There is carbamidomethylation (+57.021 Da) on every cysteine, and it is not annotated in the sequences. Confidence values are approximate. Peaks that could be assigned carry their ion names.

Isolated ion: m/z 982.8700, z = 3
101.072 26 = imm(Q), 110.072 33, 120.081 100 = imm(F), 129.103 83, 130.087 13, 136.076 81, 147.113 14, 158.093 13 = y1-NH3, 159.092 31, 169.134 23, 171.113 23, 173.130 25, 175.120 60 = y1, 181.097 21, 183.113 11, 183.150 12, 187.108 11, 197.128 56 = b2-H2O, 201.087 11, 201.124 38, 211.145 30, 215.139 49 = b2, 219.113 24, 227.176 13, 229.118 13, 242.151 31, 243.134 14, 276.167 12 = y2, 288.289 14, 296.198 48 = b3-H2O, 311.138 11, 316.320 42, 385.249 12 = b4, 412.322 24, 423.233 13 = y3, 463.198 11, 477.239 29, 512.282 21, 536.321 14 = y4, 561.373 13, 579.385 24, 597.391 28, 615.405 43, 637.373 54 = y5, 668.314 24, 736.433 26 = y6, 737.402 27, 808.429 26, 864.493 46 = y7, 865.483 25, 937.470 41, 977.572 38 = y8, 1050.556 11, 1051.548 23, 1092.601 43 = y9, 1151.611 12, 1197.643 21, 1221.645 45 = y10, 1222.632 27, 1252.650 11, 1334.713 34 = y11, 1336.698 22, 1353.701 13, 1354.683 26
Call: LTVAENEAETKLQAILEDIQVTLFTR selected as M+1
How sure: fairly high, 90%
Modified residues: none
Calculated monoisotopic mass: 2944.5757 Da
Bonds covered: 13 of 25
Protein match: Bifunctional glutamate/proline--tRNA ligase (EPRS1, P07814)
Location: 1390-1415
Taxon: Homo sapiens
Neutral mass: 2945.588 Da (M+1 peak)
Order not shown by the fragments: L1-T2, V3-A4, E5-I15

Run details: Organism of origin: Homo sapiens. Recorded for this sample: strain: ZR-75-1; material: cultured breast cancer cells; health: breast carcinoma cell line; method: label-free LC-MS/MS, Q Exactive. Proteolysis: trypsin. Fragmentation | HCD.